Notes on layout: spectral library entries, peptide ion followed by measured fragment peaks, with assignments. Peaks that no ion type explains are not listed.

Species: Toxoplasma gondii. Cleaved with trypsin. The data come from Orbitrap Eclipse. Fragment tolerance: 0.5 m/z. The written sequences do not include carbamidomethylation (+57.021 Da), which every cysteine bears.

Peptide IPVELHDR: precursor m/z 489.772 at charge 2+
110.1 328 imm(H)
157.1 398 y1-H2O
175.2 383 y1
183.3 129 a2
211.2 124 b2
427.2 165 y3
433.4 999 y7²⁺
439.4 220 b4
540.3 301 y4
669.4 610 y5
670.4 245 y5 13C
768.5 387 y6
769.5 177 y6 13C
865.5 360 y7
866.5 248 y7 13C
Confidence in the match: 99%